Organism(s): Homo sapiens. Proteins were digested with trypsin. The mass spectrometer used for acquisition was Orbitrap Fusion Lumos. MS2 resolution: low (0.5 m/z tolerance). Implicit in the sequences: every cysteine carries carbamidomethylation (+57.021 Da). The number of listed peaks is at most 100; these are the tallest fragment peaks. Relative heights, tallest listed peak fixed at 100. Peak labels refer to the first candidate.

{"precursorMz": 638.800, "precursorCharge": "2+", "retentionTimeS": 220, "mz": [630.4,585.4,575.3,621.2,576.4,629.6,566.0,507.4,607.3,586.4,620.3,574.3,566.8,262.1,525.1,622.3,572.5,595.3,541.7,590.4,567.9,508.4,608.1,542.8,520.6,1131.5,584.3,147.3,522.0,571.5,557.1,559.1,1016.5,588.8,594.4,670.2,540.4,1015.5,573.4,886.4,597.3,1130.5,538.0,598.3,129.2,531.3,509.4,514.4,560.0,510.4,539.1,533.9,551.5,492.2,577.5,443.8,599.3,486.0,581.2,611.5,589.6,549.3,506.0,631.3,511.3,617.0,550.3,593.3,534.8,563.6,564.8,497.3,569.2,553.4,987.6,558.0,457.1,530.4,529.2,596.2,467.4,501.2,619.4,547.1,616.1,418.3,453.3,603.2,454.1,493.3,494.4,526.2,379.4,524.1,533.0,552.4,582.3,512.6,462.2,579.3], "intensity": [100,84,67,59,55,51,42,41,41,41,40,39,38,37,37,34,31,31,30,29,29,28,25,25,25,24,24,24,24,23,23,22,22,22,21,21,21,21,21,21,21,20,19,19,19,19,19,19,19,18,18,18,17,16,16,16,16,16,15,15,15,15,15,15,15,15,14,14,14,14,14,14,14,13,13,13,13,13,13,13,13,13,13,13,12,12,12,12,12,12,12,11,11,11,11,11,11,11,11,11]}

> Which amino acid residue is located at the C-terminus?
Lysine [K].

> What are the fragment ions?
y1 147.3, y2 262.1, y5 607.3, b4 514.4, b8 886.4, b9 1015.5, b10 1130.5, b10 2+ 566.0, b4-NH3 497.3, a1 or y1-H2O 129.2, precursor-H2O 2+ 629.6

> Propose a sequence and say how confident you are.
RYGHGVSEEDK - near certain

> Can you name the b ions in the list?
b4, b8, b9 and b10.

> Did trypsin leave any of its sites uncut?
1 in total, after R1.